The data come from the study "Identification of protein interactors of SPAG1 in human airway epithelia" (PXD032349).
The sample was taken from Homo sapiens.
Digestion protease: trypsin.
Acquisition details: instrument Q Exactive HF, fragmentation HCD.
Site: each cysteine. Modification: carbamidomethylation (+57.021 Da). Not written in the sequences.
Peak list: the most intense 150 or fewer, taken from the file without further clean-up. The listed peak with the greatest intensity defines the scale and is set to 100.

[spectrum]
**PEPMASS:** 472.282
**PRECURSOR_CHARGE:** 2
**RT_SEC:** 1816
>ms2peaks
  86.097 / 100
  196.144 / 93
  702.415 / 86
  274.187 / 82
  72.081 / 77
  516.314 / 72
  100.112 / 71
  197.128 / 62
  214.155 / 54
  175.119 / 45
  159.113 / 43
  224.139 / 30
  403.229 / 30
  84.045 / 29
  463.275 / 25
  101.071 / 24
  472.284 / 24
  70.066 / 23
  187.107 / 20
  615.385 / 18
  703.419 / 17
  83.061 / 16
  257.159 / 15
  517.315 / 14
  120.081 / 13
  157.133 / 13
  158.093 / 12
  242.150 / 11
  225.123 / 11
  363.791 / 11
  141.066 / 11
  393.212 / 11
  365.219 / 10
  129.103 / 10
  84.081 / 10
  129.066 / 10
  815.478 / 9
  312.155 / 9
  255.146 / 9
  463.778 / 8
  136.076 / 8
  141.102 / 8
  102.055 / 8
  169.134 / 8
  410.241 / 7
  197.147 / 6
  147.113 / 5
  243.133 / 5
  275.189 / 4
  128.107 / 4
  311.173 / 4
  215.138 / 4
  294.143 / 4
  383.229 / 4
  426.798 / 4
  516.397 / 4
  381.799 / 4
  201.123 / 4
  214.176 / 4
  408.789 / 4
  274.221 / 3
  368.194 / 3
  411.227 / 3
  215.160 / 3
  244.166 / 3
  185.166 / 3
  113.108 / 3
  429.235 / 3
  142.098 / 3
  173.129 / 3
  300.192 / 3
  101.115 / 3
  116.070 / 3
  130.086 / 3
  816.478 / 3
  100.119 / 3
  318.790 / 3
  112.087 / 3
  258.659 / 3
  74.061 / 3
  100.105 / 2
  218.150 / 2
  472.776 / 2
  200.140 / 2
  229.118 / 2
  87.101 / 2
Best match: QLSVLEVR
P(correct): 99%
Mods: none | Theoretical neutral mass: 942.5498 Da | Backbone bonds with an ion: 6 of 7 | Organism: Homo sapiens | Measured neutral mass: 942.549 Da | Order not shown by the fragments: Q1-L2
Peak labels:
y1 +R	175.12
y2 +V	274.19
y3 +E	403.23
y4 +L	516.31
y4^2+	258.66
y5 +V	615.39
y6 +S	702.42
b2 +QL	242.15
y1-NH3	158.09
y2-NH3	257.16
b2-H2O	224.14
b2-NH3	225.12
b3-H2O	311.17
b3-NH3	312.16
b4-H2O	410.24
b4-NH3	411.23
a1	101.07
a2	214.16
precursor-H2O^2+	463.28
precursor^2+	472.28
int. SV-CO	159.11
int. LS-CO	173.13
int. SV	187.11
int. LS	201.12
int. LE-CO	215.14
int. EV	229.12
int. LE	243.13
int. LSV	300.19
int. SVLE	429.24
imm V	72.08
imm E-H2O	84.05
imm L/I	86.10
imm E	102.06
imm R-NH3	112.09
imm L/I M+1	87.10
a2 M+1	215.16
y2 M+1	275.19
precursor-H2O^2+ M+1	463.78
y4 M+1	517.32
y6 M+1	703.42